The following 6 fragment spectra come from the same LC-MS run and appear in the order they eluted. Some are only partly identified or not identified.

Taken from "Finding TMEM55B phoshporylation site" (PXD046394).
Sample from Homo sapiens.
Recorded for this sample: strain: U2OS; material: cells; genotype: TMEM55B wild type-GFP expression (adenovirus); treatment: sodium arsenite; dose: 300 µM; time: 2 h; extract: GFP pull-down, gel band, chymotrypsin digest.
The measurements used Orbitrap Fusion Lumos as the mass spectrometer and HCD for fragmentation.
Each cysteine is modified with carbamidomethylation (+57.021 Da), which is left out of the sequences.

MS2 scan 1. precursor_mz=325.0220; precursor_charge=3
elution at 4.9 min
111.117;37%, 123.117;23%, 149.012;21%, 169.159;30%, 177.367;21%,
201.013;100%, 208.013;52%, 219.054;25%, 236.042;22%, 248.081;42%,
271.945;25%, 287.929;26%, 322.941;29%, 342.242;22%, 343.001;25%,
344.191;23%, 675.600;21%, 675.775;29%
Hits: no reliable match

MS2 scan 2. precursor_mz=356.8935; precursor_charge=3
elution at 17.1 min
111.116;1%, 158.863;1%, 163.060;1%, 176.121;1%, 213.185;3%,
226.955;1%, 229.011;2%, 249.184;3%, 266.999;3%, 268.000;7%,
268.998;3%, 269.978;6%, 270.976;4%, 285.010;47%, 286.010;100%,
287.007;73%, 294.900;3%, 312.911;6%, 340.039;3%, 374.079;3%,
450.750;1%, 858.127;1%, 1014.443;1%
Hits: unidentified

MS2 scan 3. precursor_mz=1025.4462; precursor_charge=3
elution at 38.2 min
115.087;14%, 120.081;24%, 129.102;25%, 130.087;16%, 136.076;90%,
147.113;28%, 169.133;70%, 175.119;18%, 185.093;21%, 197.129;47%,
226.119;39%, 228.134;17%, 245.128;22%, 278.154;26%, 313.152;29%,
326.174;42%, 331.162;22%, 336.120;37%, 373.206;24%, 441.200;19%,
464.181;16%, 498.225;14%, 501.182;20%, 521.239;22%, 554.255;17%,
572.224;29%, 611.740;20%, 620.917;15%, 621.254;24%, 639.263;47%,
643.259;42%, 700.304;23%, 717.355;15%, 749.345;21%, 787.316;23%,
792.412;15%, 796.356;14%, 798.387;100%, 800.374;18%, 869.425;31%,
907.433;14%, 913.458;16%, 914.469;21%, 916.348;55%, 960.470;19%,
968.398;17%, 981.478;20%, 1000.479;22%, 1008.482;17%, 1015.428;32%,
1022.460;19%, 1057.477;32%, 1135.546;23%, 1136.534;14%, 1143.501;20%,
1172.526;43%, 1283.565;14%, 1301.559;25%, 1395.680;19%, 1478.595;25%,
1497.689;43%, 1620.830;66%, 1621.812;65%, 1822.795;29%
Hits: not identified

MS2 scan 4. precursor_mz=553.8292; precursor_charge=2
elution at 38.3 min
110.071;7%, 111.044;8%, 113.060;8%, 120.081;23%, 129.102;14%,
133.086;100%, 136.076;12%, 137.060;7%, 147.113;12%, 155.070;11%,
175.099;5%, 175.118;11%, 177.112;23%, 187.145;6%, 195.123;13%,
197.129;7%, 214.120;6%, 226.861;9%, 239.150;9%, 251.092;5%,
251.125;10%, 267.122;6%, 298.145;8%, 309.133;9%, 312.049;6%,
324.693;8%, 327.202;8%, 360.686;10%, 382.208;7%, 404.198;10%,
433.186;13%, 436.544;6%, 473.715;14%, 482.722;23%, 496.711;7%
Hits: none found

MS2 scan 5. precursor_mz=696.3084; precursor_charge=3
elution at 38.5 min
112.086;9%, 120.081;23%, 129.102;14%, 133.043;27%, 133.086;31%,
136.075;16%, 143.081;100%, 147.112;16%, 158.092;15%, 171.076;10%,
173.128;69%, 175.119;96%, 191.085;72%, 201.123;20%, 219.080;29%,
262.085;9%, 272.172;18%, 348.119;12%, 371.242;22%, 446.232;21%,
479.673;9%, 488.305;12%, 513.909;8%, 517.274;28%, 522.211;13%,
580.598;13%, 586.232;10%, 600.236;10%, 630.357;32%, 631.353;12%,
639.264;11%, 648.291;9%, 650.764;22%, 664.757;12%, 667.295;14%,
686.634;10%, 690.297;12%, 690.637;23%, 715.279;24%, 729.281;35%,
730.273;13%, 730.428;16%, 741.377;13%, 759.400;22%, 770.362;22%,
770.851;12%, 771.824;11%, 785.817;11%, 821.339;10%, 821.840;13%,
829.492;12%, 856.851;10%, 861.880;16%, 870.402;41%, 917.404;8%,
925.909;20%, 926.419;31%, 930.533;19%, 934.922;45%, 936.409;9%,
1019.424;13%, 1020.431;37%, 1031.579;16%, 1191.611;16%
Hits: not identified

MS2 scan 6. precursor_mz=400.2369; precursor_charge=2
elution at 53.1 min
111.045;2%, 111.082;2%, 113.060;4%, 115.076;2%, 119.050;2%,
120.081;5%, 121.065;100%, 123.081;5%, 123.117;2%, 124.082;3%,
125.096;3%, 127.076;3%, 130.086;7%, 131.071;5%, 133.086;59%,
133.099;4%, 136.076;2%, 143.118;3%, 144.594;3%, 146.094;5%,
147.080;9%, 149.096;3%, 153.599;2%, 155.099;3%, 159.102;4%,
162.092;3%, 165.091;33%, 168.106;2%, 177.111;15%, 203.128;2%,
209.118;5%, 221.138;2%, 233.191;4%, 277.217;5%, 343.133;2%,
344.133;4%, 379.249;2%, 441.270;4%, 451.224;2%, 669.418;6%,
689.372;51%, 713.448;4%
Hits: no peptide assigned